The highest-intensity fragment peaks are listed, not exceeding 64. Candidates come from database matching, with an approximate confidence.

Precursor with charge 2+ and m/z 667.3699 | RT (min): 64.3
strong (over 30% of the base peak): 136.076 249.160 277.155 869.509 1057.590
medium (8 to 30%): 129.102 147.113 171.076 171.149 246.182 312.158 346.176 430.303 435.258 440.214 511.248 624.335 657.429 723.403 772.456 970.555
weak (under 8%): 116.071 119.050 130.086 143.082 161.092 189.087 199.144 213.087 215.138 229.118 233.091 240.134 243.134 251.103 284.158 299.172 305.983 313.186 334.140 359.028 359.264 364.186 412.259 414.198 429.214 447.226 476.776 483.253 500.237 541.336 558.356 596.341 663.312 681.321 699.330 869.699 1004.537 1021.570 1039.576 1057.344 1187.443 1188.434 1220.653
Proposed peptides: {"LYSTPDVQAIVK": "very strong, 99%"}
Mass error: -2.7 ppm
Taxon: Clostridioides difficile
Neutral mass: 1332.725 Da
Order not shown by the fragments: none
Assignments: y1-H2O at 129.102 | y1-NH3 at 130.086 | immonium Y at 136.076 | y1 at 147.113 | int ST-CO at 161.092 | int ST-H2O at 171.076 | int ST at 189.087 | int PD at 213.087 | int YS-H2O at 233.091 | y2 at 246.182 | a2 at 249.160 | int YS at 251.103 | b2 at 277.155 | int VQA at 299.172 | int PDV at 312.158 | int QAI at 313.186 | b3-H2O at 346.176 | y3 at 359.264 | b3 at 364.186 | int DVQA at 414.198 | y4 at 430.303 | y8++ at 435.258 | int PDVQ at 440.214 | b4-H2O at 447.226 | y9-H2O++ at 476.776 | int PDVQA at 511.248 | y5-NH3 at 541.336 | y5 at 558.356 | int PDVQAI at 624.335 | y6 at 657.429 | y7 at 772.456 | y8 at 869.509 | y9 at 970.555 | y10-H2O at 1039.576 | y10 at 1057.590 | y11 at 1220.653

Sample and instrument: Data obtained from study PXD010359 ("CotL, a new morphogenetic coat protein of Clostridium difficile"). organism=Clostridioides difficile 630. Experimental condition: strain: 630; material: spores; extract: total spore proteins, urea 8 M. Digestion protease: trypsin. Instrument and fragmentation method: Q Exactive HF, HCD.